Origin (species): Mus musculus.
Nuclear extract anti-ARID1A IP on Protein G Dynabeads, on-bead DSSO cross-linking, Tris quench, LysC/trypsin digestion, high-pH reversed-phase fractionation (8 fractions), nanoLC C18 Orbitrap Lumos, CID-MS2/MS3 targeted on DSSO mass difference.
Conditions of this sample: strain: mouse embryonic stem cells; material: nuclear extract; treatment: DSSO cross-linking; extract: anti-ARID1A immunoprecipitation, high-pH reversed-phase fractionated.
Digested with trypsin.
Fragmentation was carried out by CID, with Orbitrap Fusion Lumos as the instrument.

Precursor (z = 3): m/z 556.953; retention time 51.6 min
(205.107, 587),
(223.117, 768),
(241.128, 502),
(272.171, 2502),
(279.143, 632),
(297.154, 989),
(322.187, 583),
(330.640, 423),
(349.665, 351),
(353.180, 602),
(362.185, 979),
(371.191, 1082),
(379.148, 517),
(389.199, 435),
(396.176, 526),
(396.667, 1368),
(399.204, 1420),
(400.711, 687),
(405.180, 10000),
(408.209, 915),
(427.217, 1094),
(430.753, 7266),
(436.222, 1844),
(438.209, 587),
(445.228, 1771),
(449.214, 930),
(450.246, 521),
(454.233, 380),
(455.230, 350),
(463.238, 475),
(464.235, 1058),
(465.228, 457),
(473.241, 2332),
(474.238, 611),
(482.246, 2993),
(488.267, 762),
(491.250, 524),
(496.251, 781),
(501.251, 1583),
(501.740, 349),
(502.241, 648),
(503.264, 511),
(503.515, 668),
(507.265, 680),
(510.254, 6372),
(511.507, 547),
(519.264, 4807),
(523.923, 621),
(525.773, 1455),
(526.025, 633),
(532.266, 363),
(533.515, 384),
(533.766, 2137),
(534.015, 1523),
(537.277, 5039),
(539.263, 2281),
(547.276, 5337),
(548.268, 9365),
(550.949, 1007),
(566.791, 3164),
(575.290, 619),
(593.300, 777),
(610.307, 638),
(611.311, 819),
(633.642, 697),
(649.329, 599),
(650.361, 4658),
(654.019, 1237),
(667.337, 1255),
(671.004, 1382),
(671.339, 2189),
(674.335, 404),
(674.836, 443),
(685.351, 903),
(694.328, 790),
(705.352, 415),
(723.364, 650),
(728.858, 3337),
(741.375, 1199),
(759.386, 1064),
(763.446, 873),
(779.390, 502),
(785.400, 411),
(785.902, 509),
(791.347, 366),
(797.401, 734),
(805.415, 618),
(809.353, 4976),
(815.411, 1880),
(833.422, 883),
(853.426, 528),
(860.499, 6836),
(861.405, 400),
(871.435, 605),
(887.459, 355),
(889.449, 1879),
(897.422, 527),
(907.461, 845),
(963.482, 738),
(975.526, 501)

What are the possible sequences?
HKGDQQDPLLSQFR [0.99]

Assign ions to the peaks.
322.187 = y2, 396.176 = b7-H2O^2, 396.667 = b7-NH3^2, 405.180 = b7^2, 430.753 = y7^2, 438.209 = b4, 450.246 = y3, 454.233 = int(QDPL), 488.267 = y8^2, 501.740 = b9-NH3^2, 510.254 = b9^2, 519.264 = y4-H2O, 537.277 = y4, 550.949 = precursor-H2O^3, 566.791 = b10^2, 610.307 = b11^2, 650.361 = y5, 674.335 = b12^2, 674.836 = b12^2 M+1, 694.328 = b6, 763.446 = y6, 791.347 = b7-H2O, 809.353 = b7, 860.499 = y7, 975.526 = y8